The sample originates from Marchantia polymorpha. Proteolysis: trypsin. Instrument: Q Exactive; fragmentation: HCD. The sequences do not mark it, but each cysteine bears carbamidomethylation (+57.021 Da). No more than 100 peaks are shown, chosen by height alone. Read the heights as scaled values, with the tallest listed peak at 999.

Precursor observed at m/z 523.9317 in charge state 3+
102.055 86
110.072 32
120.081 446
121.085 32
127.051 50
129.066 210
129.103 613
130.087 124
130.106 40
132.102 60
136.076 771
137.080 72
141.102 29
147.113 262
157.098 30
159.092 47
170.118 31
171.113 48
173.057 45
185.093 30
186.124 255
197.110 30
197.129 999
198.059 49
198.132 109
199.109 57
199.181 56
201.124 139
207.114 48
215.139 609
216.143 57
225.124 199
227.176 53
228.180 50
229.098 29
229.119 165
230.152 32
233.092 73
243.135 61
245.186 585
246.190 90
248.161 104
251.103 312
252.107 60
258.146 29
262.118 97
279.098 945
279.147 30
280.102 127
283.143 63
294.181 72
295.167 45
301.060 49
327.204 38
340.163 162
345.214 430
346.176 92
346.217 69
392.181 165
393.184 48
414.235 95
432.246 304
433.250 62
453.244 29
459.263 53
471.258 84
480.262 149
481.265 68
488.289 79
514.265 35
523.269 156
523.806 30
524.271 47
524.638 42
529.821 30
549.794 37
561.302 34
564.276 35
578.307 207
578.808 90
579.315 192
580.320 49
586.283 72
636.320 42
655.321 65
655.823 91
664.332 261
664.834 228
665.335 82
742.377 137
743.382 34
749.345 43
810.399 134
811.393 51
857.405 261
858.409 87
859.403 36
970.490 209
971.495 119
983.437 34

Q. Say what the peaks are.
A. 147.113 (y1 +K); 248.161 (y2 +T); 345.214 (y3 +P); 432.246 (y4 +S); 742.377 (y6 +YF); 857.405 (y7 +D); 970.490 (y8 +I); 549.794 (y9++ +K); 578.307 (y10++ +G); 664.332 (y12++ +GD); 243.135 (b2 +EI); 129.103 (y1-H2O); 130.087 (y1-NH3); 230.152 (y2-H2O); 327.204 (y3-H2O); 414.235 (y4-H2O); 561.302 (y5-H2O); 655.321 (y12-H2O++); 655.823 (y12-NH3++); 225.124 (b2-H2O); 810.399 (b8-H2O); 811.393 (b8-NH3); 102.055 (a1); 215.139 (a2); 157.098 (internal SP-CO); 171.113 (internal IG); 173.057 (internal GD); 185.093 (internal SP); 186.124 (internal GK); 199.109 (internal PT); 201.124 (internal ID-CO); 229.119 (internal ID); 251.103 (internal DY-CO); 279.098 (internal DY); 392.181 (internal IDY); 120.081 (F immonium); 136.076 (Y immonium); 121.085 (F immonium M+1); 130.106 (y1-H2O M+1); 137.080 (Y immonium M+1); 216.143 (a2 M+1); 252.107 (internal DY-CO M+1); 280.102 (internal DY M+1); 346.217 (y3 M+1); 393.184 (internal IDY M+1); 433.250 (y4 M+1); 578.808 (y10++ M+1); 664.834 (y12++ M+1); 665.335 (y12++ M+2); 743.382 (y6 M+1); 858.409 (y7 M+1); 971.495 (y8 M+1)

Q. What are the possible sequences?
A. EIGDGKIDYFSPTK (0.99)

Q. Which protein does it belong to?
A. Small ribosomal subunit protein bS1m (RPS1, P26863), residues 164 to 177.

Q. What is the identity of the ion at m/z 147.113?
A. That's y1 at m/z 147.113, in other words the last residue (K), charge 1+.